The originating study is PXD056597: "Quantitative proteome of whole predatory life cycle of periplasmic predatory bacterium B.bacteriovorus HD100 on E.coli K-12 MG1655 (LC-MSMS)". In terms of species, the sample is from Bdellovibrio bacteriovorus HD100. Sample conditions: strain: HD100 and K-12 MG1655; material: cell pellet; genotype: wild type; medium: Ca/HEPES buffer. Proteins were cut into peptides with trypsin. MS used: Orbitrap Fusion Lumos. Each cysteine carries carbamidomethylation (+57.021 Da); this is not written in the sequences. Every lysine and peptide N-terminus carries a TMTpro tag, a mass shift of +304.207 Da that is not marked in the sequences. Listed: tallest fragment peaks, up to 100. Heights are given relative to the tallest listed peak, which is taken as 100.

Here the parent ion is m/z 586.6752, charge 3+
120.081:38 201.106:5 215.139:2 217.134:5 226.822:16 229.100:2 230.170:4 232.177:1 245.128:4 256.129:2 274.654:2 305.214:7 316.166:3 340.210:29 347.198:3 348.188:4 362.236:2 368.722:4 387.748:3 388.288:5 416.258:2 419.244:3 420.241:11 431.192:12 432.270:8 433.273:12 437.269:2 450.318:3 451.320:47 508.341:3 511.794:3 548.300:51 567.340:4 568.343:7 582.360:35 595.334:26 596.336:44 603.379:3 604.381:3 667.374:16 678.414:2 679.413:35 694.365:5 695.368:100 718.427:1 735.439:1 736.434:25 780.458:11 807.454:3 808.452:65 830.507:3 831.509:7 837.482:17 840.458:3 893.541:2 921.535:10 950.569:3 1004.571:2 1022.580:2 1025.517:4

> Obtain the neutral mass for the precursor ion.
1757.004 Da. Working: subtract the proton mass 1.00728 from the m/z, then multiply by 3.

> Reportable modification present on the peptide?
None to report.

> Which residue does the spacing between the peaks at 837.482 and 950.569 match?
The two peaks differ by 113.087; this matches leucine or isoleucine (L/I), residue mass 113.084.

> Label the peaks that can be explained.
y(1) +K	451.320
y(2) +M	582.360
y(3) +P	679.413
y(3)²⁺	340.210
y(4) +G	736.434
y(4)²⁺	368.722
y(5) +T	837.482
y(5)²⁺	419.244
y(6) +I	950.569
b(1) +D	420.241
b(2) +Q	548.300
b(3) +F	695.368
b(4) +L	808.452
b(5) +I	921.535
b(6) +T	1022.580
y(4)-H2O	718.427
b(6)-H2O	1004.571
a(3)	667.374
a(4)	780.458
a(5)	893.541
int PM-CO	201.106
int IT	215.139
int PM	229.100
int TGP	256.129
imm. F	120.081
intact tag	305.214

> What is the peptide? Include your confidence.
- DQFLITGPMK: near certain, 99%

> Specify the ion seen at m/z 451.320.
m/z 451.320 is labelled y(1), which refers to the last residue (K), charge 1+.

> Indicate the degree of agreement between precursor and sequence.
We calculate m/z 586.6754, so the error is -0.3 ppm.